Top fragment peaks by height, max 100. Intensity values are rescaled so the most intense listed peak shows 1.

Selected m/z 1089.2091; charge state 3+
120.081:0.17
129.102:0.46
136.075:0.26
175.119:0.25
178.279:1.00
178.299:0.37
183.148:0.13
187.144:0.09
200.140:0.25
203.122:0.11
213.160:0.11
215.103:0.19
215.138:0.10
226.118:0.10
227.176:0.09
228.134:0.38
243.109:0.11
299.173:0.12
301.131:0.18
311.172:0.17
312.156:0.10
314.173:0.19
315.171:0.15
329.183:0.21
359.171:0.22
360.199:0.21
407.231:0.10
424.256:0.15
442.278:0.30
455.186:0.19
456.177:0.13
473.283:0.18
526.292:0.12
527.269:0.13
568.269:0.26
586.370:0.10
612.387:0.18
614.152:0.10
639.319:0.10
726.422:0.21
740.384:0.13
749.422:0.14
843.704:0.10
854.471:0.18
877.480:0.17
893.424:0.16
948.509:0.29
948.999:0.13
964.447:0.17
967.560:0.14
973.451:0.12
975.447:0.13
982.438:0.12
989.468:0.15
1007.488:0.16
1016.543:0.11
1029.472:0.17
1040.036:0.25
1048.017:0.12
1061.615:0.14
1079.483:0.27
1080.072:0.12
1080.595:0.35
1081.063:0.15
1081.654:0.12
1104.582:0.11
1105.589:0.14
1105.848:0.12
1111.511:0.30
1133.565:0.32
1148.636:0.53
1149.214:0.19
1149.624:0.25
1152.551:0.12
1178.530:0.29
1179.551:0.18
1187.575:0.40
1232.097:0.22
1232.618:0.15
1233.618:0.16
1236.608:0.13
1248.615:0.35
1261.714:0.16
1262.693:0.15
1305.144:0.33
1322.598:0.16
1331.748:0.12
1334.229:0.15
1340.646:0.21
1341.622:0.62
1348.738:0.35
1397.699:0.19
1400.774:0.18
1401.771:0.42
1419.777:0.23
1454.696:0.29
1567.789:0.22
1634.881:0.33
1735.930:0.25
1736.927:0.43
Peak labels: y1+ +R at 175.119; y4+ +PAV at 442.278; y6+ +GL at 612.387; y7+ +N at 726.422; y8+ +Q at 854.471; y9+ +L at 967.560; y19++ at 1040.036; y22++ +CQW at 1248.615; y23++ +I at 1305.144; y24++ +A at 1340.646; b11+ at 1187.575; b5-H2O+ at 455.186; b5-NH3+ at 456.177; b6-H2O+ at 568.269; b7-H2O+ at 639.319; immonium F at 120.081
Peptide call: ETGANLAICQWGFDDEANHLLLQNGLPAVR
Probability correct: 90%
Other contenders: -
Modified residues: none
Elemental formula: C143H221N41O45S
Error: +2.1 ppm
Explained intensity: 18%
Bond coverage: 10 of 29
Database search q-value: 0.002
Measured neutral mass: 3264.605 Da

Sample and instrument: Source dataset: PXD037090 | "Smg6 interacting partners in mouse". The biological source of the sample is Mus musculus. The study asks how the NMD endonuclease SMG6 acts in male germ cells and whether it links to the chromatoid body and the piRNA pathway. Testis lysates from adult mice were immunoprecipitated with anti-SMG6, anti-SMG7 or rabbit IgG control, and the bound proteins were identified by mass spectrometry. Sample conditions: material: chromatoid body from testis; genotype: control (Smg6 floxed, Ngn3-Cre negative); extract: DDX4 immunoprecipitation (chromatoid body isolation). Proteolytic enzyme: trypsin. Run on LTQ Orbitrap Elite, fragmented with HCD.